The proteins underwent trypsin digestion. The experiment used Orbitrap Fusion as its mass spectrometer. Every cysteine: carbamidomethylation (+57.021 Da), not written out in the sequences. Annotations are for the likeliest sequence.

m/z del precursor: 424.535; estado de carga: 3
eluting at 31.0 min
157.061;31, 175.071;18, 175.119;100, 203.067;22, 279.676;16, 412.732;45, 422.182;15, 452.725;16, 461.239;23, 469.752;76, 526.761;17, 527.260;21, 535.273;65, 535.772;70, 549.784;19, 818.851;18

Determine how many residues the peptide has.
The peptide has 10 residues.

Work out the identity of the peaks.
175.071 a2
175.119 y1
203.067 b2
279.676 y4^2+
412.732 y6^2+
461.239 y7-NH3^2+
469.752 y7^2+
526.761 y8-NH3^2+
527.260 y8-NH3^2+ M+1
535.273 y8^2+
535.772 y8^2+ M+1

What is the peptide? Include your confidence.
SDMNHEINRR (confident)

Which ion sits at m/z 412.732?
m/z 412.732 is y6^2+: the last 6 residues (HEINRR), charge 2+.

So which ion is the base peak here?
m/z 175.119 is y1: the last residue (R), charge 1+.

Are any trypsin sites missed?
1, on the C-terminal side of R9.